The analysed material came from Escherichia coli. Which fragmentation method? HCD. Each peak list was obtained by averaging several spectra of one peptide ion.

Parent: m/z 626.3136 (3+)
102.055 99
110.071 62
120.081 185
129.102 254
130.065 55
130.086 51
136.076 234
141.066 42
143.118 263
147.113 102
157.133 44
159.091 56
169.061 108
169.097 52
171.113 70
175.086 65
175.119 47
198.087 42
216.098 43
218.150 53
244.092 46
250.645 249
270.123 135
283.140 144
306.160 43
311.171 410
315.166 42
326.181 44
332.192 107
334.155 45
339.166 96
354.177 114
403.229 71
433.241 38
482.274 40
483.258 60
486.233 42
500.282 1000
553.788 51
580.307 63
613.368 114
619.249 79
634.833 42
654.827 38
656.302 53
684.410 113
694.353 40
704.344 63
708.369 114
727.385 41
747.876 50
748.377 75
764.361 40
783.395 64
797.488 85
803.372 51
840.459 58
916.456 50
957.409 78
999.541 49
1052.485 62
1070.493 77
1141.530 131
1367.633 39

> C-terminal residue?
K, lysine.

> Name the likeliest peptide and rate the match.
EGGIFWM(+57.02)DSLAIPANAK (confidence 95%)

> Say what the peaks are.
[(147.113, "y1"), (218.150, "y2"), (332.192, "y3"), (403.229, "y4"), (500.282, "y5"), (250.645, "y5 2+"), (613.368, "y6"), (797.488, "y8"), (999.541, "y10"), (244.092, "b3"), (129.102, "y1-H2O"), (130.086, "y1-NH3"), (315.166, "y3-NH3"), (483.258, "y5-NH3"), (169.061, "b2-H2O"), (339.166, "b4-H2O"), (486.233, "b5-H2O"), (102.055, "a1"), (216.098, "a3"), (143.118, "internal GI-CO"), (169.097, "internal PA"), (171.113, "internal GI"), (283.140, "internal PAN"), (306.160, "internal FW-CO"), (334.155, "internal FW"), (354.177, "internal PANA"), (120.081, "imm(F)"), (159.091, "imm(W)")]

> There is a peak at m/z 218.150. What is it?
The ion y2 accounts for m/z 218.150: the last 2 residues (AK), charge 1+.